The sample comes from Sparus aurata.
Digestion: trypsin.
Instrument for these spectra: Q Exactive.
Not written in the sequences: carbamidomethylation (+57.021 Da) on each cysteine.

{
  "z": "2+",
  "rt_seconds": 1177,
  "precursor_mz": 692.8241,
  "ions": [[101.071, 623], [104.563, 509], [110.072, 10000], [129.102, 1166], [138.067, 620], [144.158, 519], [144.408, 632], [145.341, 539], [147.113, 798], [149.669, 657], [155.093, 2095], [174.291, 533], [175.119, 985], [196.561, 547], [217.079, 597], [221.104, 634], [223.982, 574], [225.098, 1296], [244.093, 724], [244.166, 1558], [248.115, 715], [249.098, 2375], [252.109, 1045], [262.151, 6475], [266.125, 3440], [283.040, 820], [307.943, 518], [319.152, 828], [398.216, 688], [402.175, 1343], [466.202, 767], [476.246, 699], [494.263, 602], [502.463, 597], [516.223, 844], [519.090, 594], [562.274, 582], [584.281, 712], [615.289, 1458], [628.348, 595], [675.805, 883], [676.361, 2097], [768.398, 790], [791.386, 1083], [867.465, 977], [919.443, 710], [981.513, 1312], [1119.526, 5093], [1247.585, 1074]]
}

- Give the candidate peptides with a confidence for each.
  HQAEQDTVVDSR (prob. 0.99)

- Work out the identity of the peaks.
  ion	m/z
y(1)	175.119
y(2)	262.151
y(4)	476.246
y(6)	676.361
y(7)	791.386
y(8)	919.443
y(10)	1119.526
y(11)	1247.585
b(2)	266.125
b(4)	466.202
y(11)-18^2+	615.289
b(2)-18	248.115
b(2)-17	249.098
b(3)-18	319.152
QD internal	244.093
imm(Q)	101.071
imm(H)	110.072

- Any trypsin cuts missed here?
  It has none.

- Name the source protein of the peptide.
  Thyroxine-binding globulin (A0A671VSM1), residues 63 to 74; number of other genes with the same peptide: 1.

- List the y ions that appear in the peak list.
  y1, y2, y4, y6, y7, y8, y10 and y11.

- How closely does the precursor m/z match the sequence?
  The m/z should be 692.8262 in theory, so the error is -3.0 ppm.